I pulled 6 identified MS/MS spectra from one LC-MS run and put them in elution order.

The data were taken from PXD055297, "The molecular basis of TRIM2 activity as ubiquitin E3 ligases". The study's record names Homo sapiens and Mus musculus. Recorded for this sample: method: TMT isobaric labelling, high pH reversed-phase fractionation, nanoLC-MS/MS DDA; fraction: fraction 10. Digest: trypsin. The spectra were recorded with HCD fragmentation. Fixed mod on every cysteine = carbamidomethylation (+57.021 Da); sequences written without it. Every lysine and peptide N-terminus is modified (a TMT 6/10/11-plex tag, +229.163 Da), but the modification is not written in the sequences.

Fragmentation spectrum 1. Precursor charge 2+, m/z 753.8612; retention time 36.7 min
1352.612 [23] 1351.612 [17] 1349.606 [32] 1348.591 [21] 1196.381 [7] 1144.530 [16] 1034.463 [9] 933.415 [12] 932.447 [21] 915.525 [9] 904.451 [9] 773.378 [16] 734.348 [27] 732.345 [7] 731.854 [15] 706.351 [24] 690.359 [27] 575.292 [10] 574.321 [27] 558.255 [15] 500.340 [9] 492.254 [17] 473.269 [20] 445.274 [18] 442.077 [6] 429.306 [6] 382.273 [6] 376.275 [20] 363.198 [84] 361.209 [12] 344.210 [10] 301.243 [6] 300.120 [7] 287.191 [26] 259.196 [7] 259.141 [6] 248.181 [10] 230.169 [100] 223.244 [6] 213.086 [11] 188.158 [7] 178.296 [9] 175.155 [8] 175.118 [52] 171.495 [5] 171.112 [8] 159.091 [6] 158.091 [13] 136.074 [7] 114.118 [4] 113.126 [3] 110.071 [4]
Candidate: GWTCPTPDSTR, probability 99%
Calculated monoisotopic mass: 1505.7136 Da
Matched intensity: 61%
Bonds covered: 7 of 10
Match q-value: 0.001
Order not shown by the fragments: P5-T6, P7-D8, S9-T10
Explained peaks: 158.091 y1-NH3, 159.091 immonium W, 175.118 y1, 213.086 int PD, 230.169 cleaved tag, 259.141 y2-NH3, 259.196 a1, 287.191 b1, 300.120 int PDS, 363.198 y3, 445.274 a2, 473.269 b2, 558.255 y5-NH3, 574.321 b3, 706.351 a4, 734.348 b4, 773.378 y7, 904.451 a6, 932.447 b6, 933.415 y8, 1034.463 y9, 1144.530 b8

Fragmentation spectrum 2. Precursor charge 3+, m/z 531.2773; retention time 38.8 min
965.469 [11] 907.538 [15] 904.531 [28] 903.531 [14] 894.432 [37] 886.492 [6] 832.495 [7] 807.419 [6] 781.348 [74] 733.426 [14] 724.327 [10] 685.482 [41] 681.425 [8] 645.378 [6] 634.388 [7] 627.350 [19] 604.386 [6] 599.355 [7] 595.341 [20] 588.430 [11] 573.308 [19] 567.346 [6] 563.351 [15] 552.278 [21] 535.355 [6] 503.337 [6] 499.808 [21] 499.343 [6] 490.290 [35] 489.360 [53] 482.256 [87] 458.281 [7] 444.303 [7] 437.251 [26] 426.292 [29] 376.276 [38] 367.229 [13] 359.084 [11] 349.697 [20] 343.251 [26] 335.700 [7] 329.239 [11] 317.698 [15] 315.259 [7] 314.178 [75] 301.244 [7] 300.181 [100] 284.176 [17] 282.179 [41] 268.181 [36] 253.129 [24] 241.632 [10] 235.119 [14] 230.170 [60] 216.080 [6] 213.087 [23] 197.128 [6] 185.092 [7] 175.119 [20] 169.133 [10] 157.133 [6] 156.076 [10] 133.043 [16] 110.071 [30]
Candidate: LM(ox)HAIGGDDYVR, probability 90%
Calculated monoisotopic mass: 1590.8027 Da
Matched intensity: 39%
Bonds covered: 9 of 11
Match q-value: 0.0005
Order not shown by the fragments: G7-D8, Y10-V11
Explained peaks: 110.071 immonium H, 175.119 y1, 230.170 cleaved tag, 314.178 b3++, 315.259 a1, 343.251 b1, 349.697 b4++, 426.292 b2-CH4SO, 437.251 y3, 490.290 b2, 552.278 y4, 563.351 b3-CH4SO, 599.355 a3, 627.350 b3, 634.388 b4-CH4SO, 724.327 y6, 781.348 y7, 894.432 y8, 965.469 y9

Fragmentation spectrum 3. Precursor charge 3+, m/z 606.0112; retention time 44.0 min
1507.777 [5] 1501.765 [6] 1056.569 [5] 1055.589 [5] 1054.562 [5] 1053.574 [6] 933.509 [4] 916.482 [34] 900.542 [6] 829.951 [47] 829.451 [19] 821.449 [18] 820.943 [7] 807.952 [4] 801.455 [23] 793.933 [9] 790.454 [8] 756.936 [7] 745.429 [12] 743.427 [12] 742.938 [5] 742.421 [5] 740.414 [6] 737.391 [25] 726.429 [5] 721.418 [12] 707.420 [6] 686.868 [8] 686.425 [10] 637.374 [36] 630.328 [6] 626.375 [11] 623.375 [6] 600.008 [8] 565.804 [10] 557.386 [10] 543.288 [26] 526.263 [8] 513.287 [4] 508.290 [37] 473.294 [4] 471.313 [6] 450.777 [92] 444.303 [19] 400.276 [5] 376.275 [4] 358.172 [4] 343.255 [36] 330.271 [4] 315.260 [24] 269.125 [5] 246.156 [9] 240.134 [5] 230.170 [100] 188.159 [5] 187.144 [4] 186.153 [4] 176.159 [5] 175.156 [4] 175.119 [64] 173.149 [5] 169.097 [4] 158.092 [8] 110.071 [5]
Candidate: LTLEDDKPAAER, probability 99%
Calculated monoisotopic mass: 1815.0144 Da
Matched intensity: 69%
Bonds covered: 10 of 11
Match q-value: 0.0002
Order not shown by the fragments: P8-A9
Explained peaks: 158.092 y1-NH3, 169.097 int PA, 175.119 y1, 230.170 cleaved tag, 240.134 int PAA, 315.260 a1, 343.255 b1, 358.172 y3-NH3, 444.303 b2, 450.777 y6++, 473.294 int DK, 508.290 y7++, 526.263 y5-NH3, 543.288 y5, 557.386 b3, 565.804 y8++, 600.008 p-H2O+++, 630.328 y9++, 637.374 b7++, 686.425 b4, 686.868 y10++, 721.418 b9++, 737.391 y11++, 756.936 b10++, 801.455 b5, 900.542 y6, 916.482 b6

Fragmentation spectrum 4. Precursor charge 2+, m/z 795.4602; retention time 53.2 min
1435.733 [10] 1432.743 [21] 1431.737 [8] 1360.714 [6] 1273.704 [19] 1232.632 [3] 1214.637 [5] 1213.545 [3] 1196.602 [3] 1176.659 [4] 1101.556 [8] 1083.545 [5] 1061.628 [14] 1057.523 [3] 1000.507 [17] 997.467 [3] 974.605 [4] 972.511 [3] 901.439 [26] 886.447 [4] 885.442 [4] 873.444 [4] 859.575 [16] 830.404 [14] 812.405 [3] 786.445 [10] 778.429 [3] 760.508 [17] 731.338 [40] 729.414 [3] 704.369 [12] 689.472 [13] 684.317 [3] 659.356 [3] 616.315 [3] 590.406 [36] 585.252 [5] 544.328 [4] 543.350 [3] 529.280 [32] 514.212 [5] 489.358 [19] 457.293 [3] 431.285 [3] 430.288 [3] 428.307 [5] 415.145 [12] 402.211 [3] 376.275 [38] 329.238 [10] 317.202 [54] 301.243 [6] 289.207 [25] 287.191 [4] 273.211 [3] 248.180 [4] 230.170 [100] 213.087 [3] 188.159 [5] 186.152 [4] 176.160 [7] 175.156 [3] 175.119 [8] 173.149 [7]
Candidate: SPDSDVAVTLK, probability 99%
Calculated monoisotopic mass: 1588.9078 Da
Matched intensity: 76%
Bonds covered: 10 of 10
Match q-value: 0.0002
Order not shown by the fragments: none
Explained peaks: 213.087 int PD, 230.170 cleaved tag, 289.207 a1, 317.202 b1, 376.275 y1, 415.145 int PDSD, 430.288 y6++, 489.358 y2, 514.212 int PDSDV, 529.280 b3, 585.252 int PDSDVA, 590.406 y3, 616.315 b4, 689.472 y4, 731.338 b5, 760.508 y5, 786.445 p-H2O++, 812.405 b6-H2O, 830.404 b6, 859.575 y6, 873.444 a7, 901.439 b7, 972.511 a8, 974.605 y7, 1000.507 b8, 1061.628 y8, 1083.545 b9-H2O, 1101.556 b9, 1176.659 y9, 1214.637 b10, 1273.704 y10

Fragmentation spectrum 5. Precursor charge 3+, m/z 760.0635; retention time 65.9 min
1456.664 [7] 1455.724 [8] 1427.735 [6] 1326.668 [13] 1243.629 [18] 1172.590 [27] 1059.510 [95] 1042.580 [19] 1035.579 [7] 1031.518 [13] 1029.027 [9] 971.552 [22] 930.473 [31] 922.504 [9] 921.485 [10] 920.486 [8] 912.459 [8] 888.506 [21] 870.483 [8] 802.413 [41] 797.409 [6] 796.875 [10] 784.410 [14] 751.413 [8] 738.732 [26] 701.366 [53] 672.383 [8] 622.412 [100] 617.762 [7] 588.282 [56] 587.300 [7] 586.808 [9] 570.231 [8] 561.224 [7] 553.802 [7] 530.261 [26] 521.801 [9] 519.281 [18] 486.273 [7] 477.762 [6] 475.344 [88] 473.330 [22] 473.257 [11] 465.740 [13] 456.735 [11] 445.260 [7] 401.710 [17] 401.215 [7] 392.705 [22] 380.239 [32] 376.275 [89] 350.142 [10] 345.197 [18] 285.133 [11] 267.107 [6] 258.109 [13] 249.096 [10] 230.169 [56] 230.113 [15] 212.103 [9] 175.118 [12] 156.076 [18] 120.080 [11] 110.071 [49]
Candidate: DQDLTQEIAM(ox)EHFVK, probability 99%
Calculated monoisotopic mass: 2277.1717 Da
Matched intensity: 76%
Bonds covered: 14 of 14
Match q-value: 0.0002
Order not shown by the fragments: none
Explained peaks: 110.071 immonium H, 120.080 immonium F, 212.103 int TQ-H2O, 230.113 int TQ, 230.169 cleaved tag, 249.096 int EH-H2O, 258.109 int QE, 267.107 int EH, 285.133 int HF, 345.197 b1, 376.275 y1, 380.239 y4++, 445.260 a2, 473.257 b2, 475.344 y2, 521.801 y7-CH4SO++, 553.802 y7++, 588.282 b3, 622.412 y3, 701.366 b4, 738.732 p-CH4SO+++, 784.410 b5-H2O, 802.413 b5, 888.506 y5, 912.459 b6-H2O, 930.473 b6, 971.552 y6-CH4SO, 1031.518 a7, 1042.580 y7-CH4SO, 1059.510 b7, 1172.590 b8, 1243.629 b9, 1326.668 b10-CH4SO, 1455.724 b11-CH4SO

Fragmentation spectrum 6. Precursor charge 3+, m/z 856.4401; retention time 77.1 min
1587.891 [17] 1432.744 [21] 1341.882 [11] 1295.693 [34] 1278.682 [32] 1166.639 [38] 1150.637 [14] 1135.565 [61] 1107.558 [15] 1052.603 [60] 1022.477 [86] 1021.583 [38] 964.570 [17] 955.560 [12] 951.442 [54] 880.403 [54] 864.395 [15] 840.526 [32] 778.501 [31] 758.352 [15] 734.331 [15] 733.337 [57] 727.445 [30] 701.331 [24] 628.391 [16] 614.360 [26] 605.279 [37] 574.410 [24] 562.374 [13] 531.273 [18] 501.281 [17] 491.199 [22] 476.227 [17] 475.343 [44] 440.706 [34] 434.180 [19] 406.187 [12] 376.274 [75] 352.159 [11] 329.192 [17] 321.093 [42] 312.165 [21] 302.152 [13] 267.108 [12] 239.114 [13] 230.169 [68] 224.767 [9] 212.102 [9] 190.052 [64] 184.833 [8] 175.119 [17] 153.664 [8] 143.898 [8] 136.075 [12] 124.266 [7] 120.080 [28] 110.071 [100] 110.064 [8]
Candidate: MEDQFAALHENPDIIIATPGR, probability 99%
Calculated monoisotopic mass: 2566.3053 Da
Matched intensity: 61%
Bonds covered: 16 of 20
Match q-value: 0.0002
Order not shown by the fragments: M1-D3, A17-T18, P19-G20
Explained peaks: 110.071 immonium H, 120.080 immonium F, 175.119 y1, 212.102 int NP, 230.169 cleaved tag, 239.114 int HE-CO, 267.108 int HE, 312.165 y3-NH3, 329.192 y3, 501.281 y5, 605.279 b3, 614.360 y6, 701.331 b10++, 727.445 y7, 733.337 b4, 758.352 b11++, 840.526 y8, 864.395 b13++, 880.403 b5, 951.442 b6, 955.560 y9, 1022.477 b7, 1052.603 y10, 1135.565 b8, 1166.639 y11, 1278.682 y12-NH3, 1295.693 y12, 1432.744 y13